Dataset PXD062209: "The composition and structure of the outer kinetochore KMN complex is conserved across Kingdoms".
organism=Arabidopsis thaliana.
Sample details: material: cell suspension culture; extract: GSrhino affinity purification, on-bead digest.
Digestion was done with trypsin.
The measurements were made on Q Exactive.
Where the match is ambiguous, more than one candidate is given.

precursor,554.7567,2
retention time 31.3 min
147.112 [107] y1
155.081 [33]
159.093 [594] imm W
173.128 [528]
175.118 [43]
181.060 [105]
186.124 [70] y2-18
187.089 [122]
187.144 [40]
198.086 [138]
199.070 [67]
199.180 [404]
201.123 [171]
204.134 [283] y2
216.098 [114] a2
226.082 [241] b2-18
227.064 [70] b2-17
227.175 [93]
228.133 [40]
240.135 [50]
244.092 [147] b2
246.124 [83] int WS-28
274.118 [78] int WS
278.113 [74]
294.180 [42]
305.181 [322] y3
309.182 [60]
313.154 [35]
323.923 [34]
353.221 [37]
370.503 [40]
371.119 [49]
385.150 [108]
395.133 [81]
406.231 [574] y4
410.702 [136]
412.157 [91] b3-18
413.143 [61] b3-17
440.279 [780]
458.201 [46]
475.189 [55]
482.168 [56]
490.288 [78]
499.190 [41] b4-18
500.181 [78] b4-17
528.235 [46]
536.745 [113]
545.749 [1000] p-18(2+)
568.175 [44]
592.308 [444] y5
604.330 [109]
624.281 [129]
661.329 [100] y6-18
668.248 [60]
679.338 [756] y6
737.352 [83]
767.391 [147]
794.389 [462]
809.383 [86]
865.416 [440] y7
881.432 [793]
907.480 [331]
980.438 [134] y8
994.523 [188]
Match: QDWSWTTGK
ID confidence: secure
Modifications: none; Calculated monoisotopic mass: 1107.4985 Da; Explained intensity: 49%; Cleavages seen: 8 of 8; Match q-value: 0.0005; Observed mass: 1107.499 Da; Order not shown by the fragments: none